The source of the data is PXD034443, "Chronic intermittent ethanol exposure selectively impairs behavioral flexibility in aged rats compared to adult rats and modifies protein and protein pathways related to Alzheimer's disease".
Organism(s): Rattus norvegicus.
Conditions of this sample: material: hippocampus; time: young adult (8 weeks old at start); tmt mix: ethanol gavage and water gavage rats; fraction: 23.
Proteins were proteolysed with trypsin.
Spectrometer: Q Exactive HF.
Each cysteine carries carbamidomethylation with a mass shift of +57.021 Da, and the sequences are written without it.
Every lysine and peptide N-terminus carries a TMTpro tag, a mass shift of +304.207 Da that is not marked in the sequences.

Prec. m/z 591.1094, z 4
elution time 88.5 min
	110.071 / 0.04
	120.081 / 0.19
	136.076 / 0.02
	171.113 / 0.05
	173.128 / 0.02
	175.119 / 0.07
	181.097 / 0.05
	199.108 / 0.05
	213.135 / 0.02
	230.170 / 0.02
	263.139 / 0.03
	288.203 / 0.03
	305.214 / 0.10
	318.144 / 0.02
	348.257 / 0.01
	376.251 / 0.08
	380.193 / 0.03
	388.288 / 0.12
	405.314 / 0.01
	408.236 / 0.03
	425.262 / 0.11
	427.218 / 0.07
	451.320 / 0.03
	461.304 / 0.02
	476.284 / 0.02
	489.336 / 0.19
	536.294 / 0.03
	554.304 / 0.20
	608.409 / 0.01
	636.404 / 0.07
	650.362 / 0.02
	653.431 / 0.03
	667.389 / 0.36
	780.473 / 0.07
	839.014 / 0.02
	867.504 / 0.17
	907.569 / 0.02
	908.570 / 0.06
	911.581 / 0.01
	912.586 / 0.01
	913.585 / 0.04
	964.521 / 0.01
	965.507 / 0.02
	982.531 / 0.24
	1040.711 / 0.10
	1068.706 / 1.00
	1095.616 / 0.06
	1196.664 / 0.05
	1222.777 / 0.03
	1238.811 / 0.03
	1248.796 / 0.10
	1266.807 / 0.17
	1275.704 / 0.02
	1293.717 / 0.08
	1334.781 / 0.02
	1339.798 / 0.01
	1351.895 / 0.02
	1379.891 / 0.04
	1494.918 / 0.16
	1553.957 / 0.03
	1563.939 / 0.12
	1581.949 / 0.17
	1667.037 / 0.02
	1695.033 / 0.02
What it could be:
- ALFKPTIDSIIEHLR	confident
Modified residues: only the fixed ones
Explained intensity: 89%
Backbone bonds with an ion: 14 of 14
From protein: Heat shock 70 kDa protein 12A (Hspa12a, A0A8I6A691)
Taxon: Rattus norvegicus
Termini: one end was not made by the enzyme
Annotation:
y1: 175.119
y2: 288.203
y3: 425.262
y3++: 213.135
y4: 554.304
y5: 667.389
y6: 780.473
y7: 867.504
y8: 982.531
y9: 1095.616
y10: 1196.664
y11: 1293.717
b1: 376.251
b2: 489.336
b3: 636.404
b4: 1068.706
b6: 1266.807
b7: 1379.891
b8: 1494.918
b9: 1581.949
b10: 1695.033
y3-NH3: 408.236
y4-H2O: 536.294
y5-NH3: 650.362
y8-H2O: 964.521
y8-NH3: 965.507
y11-H2O: 1275.704
b6-H2O: 1248.796
b9-H2O: 1563.939
b10-H2O++: 839.014
a1: 348.257
a3: 608.409
a4: 1040.711
a6: 1238.811
a7: 1351.895
a9: 1553.957
a10: 1667.037
int. PT-CO: 171.113
int. PT-H2O: 181.097
int. PT: 199.108
int. IEH: 380.193
int. PTID: 427.218
imm. H: 110.071
imm. F: 120.081
cleaved tag: 305.214